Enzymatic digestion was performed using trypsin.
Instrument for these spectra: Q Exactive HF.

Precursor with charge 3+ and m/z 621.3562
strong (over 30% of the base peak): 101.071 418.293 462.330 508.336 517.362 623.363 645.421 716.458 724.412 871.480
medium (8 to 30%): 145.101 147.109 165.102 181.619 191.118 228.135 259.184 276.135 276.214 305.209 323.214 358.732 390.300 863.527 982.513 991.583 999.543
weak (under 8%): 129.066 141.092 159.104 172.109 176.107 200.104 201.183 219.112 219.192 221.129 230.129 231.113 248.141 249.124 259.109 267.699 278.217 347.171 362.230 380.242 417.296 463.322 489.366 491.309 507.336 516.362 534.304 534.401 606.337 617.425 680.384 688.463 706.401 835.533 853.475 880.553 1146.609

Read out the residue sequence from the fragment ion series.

With m/z 621.3562 and charge 3+, the precursor has a neutral mass of 1861.047 Da.

y ions: C-terminus first, starting mass water plus a proton (19.018):
y? 623.363: +604.345 = residues left unassigned
y? 724.412: +101.049 = T
y? 871.480: +147.068 = F
y? 999.543: +128.063 = Q
y? 1146.609: +147.066 = F
Beyond the last y ion, up to the whole peptide (MH+): 715.45 = residues left unassigned

With a proton (1.007) as the starting point, the b ladder from the N-terminus reads:
b1 418.293: +417.286 = L/I with the terminal +304.21
b2 517.362: +99.069 = V
b3 645.421: +128.059 = Q
b4 716.458: +71.037 = A
b5 863.527: +147.069 = F
b6 991.583: +128.056 = Q

Putting the steps together: (+304.21)-LVQAFQFT[gap 604.345]. This is not a full sequence. Read L as L or I.

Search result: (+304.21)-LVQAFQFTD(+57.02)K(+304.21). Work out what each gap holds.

D(+57.02)K(+304.21) weighs 604.349, for the gap of 604.345.
Whole peptide: calculated 1861.056 Da, measured 1861.047.

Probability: 90%
Assignments:
mz,ion
101.071,imm(Q)
172.109,int. QA-CO
191.118,int. AF-CO
200.104,int. QA
219.112,int. AF
221.129,int. FT-CO
228.135,int. VQ
231.113,int. FT-H2O
249.124,int. FT
276.135,int. FQ
305.209,tag ion
347.171,int. QAF
390.300,a1
418.293,b1
489.366,a2
517.362,b2
606.337,y2-NH3
617.425,a3
623.363,y2
645.421,b3
688.463,a4
706.401,y3-H2O
716.458,b4
724.412,y3
835.533,a5
853.475,y4-H2O
863.527,b5
871.480,y4
982.513,y5-NH3
991.583,b6
999.543,y5
1146.609,y6